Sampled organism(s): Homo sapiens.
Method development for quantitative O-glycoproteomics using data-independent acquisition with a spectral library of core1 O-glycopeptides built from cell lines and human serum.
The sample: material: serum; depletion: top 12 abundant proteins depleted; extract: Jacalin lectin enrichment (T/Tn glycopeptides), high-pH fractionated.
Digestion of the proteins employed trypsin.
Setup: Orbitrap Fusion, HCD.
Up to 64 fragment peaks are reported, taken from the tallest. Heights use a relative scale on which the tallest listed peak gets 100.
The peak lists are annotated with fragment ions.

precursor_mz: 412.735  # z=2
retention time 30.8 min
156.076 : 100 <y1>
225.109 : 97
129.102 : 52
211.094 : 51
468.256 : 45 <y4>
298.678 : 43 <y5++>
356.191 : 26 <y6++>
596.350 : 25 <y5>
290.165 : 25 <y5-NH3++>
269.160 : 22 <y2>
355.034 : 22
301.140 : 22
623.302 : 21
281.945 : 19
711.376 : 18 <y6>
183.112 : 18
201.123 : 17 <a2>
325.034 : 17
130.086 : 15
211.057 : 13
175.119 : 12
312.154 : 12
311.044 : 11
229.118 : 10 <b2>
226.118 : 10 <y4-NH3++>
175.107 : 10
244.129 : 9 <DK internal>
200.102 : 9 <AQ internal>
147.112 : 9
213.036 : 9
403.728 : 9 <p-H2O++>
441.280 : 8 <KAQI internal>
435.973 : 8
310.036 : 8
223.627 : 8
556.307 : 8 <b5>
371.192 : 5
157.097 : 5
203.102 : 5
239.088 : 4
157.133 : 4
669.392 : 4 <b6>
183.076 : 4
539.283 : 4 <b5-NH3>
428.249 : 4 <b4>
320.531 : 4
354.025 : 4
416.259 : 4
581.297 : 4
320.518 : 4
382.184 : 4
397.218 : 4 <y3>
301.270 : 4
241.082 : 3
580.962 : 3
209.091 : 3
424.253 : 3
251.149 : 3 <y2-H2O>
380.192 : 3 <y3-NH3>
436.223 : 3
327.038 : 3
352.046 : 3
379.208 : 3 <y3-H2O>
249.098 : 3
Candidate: LDKAQIH
Confidence: near certain, 99%
Mods: none
Chemical formula: C36H61N11O11
Theoretical neutral mass: 823.4552 Da
Bonds covered: 6 of 6
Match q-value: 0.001
Precursor neutral mass: 823.455 Da